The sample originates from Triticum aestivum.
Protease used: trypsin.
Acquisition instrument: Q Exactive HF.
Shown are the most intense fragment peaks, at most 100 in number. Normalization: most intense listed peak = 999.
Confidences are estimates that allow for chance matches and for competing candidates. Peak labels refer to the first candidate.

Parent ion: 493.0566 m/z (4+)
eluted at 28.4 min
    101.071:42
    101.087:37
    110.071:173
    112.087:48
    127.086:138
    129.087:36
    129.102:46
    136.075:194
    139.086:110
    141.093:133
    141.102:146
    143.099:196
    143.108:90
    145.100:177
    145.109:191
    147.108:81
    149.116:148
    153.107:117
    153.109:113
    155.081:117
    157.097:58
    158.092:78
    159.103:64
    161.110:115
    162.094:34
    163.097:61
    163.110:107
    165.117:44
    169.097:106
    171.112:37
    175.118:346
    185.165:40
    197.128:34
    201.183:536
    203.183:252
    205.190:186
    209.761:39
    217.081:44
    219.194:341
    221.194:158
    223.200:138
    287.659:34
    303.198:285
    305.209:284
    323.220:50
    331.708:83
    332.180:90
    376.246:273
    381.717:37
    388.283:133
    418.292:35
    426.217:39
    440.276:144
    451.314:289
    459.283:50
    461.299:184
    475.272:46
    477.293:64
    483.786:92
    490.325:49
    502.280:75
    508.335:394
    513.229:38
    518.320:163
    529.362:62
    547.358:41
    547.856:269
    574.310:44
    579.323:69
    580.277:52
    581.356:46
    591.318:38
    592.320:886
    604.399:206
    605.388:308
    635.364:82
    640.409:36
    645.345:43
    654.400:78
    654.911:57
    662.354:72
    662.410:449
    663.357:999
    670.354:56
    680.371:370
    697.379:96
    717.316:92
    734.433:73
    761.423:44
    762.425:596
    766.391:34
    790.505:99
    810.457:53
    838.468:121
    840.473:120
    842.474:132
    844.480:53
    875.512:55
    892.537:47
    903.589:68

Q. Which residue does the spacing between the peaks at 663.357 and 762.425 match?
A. The peaks are 99.068 apart, matching valine (V) with residue mass 99.068.

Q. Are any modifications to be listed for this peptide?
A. Yep: an iTRAQ 8-plex tag on the N-terminus, an iTRAQ 8-plex tag on K7 and an iTRAQ 8-plex tag on K11.

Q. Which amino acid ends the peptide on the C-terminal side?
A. K, that is, lysine.

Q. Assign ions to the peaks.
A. 451.31 y1, 508.34 y2, 605.39 y3, 303.20 y3^2, 662.41 y4, 331.71 y4^2, 547.86 y5^2, 604.40 y6^2, 376.25 b1, 477.29 b2, 592.32 b3, 663.36 b4, 762.43 b5, 875.51 b6, 654.40 b7^2, 490.33 y2-H2O, 459.28 b2-H2O, 574.31 b3-H2O, 645.35 b4-H2O, 635.36 a4, 734.43 a5, 305.21 cleaved tag

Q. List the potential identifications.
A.
1. [+304.2054]-ATDAVLK[+304.2054]GPGK[+304.2054]	90%

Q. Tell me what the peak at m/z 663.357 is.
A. m/z 663.357 is identified as b4, representing the first 4 residues (ATDA), charge 1+.

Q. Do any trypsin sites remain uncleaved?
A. n = 1; after K7.

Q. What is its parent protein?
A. Isocitrate dehydrogenase [NADP] (LOC123078694, A0A3B6GTN3), residues 185 to 195; number of other genes with the same peptide: 3.

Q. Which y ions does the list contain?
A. y1, y2, y3, y4, y5 and y6.